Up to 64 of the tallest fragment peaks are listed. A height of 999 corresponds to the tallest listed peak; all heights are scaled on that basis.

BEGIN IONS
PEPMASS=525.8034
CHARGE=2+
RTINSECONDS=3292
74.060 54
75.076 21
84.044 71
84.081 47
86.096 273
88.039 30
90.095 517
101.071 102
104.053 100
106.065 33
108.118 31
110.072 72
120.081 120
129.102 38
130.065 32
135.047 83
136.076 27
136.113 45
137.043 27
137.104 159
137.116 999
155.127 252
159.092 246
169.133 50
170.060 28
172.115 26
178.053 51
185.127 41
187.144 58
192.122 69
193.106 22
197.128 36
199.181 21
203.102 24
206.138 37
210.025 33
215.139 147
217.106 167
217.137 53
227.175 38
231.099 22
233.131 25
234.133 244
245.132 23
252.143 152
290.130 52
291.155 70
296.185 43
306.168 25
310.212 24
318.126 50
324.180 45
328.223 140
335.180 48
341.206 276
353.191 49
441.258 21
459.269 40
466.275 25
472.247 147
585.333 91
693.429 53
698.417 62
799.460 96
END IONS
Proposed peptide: DK[+8.0142]TIIMWK[+8.0142]
How sure: firm
Other candidates: n/a
Modifications: a heavy SILAC label on K2 and a heavy SILAC label on K8
Chemical formula: C36[13C]12H79N7[15N]4O12S
Monoisotopic mass: 1049.5914 Da
Precursor error: +0.8 ppm
Backbone bonds with an ion: 6 of 7
Protein match: Small ribosomal subunit protein RACK1 (RACK1, P63244)
Neutral mass: 1049.592 Da
Fragment matches:
y(1)	155.127
y(2)	341.206
y(3)	472.247
y(4)	585.333
y(5)	698.417
y(6)	799.460
b(2)	252.143
b(3)	353.191
b(4)	466.275
y(1)-H2O	137.116
y(2)-NH3	324.180
b(2)-H2O	234.133
b(3)-H2O	335.180
a(1)	88.039
internal TII-H2O	310.212
internal TII	328.223
immonium T	74.060
immonium L/I	86.096
immonium M	104.053
immonium W	159.092

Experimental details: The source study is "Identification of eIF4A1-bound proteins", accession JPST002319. In terms of species, the sample is from Homo sapiens. Recorded for this sample: strain: HEK293; material: cells; extract: streptavidin pulldown; silac mix: light naive cells vs heavy SBP-tagged eIF4A1-expressing cells. Peptides were generated by digestion with trypsin. Note that the instrument was Q Exactive.